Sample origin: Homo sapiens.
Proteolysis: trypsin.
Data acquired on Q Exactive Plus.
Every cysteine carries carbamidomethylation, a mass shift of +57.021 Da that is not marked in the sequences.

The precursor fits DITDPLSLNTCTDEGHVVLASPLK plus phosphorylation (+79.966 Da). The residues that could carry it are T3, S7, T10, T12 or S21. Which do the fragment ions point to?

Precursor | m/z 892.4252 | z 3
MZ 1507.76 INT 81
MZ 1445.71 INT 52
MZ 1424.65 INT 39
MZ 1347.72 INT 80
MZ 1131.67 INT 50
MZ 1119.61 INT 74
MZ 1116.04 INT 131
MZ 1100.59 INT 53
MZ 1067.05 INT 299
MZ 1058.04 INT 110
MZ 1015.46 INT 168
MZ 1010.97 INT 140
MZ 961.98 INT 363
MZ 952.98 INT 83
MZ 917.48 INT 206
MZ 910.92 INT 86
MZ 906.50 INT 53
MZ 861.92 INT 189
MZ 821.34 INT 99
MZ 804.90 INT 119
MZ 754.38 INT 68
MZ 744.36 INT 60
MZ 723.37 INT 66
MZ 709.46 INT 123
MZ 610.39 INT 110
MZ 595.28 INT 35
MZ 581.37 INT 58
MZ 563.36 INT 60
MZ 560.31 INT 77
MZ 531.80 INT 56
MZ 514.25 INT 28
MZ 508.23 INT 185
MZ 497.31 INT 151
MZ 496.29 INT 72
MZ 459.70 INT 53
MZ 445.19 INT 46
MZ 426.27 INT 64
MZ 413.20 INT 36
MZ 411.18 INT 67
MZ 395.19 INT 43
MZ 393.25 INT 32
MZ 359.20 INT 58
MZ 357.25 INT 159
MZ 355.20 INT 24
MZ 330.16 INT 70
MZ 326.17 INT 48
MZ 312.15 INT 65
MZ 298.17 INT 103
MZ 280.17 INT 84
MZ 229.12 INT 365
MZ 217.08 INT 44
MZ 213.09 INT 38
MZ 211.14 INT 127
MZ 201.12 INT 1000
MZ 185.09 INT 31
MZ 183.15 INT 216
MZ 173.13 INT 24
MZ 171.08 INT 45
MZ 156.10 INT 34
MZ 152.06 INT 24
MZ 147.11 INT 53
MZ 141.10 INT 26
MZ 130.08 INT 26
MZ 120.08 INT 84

The ion evidence from y5 at 595.28, y8 at 906.50 and y10 at 1100.59 matches a modified S21 and not a modification on T12. Compatible with y8 at 906.50, y10 at 1100.59 and y13 at 1445.71: S21. Not compatible: T10. Modification at S21 explains y8 at 906.50, y16 2+ at 910.92 and y10 at 1100.59; modification at S7 does not. The position is S21, as in DITDPLSLNTCTDEGHVVLAS[Phospho]PLK.

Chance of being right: 0.99
Fragment annotation:
130.08: y1-NH3
147.11: y1
183.15: int. PL-CO
185.09: int. DP-CO
201.12: a2
211.14: int. PL
213.09: int. DP
217.08: int. TD
229.12: b2
280.17: int. PLS-H2O
298.17: int. PLS
312.15: b3-H2O
326.17: int. DPL
330.16: b3
357.25: y3
413.20: int. DPLS
426.27: y4-H3PO4
445.19: b4
497.31: y5-H3PO4
595.28: y5
610.39: y6-H3PO4
709.46: y7-H3PO4
754.38: y14-H3PO4 2+
804.90: y15-H3PO4 2+
861.92: y16-H3PO4 2+
906.50: y8
910.92: y16 2+
961.98: y18-H3PO4 2+
1010.97: y18 2+
1067.05: y20-H3PO4 2+
1100.59: y10
1116.04: y20 2+
1347.72: y13-H3PO4
1445.71: y13
1507.76: y14-H3PO4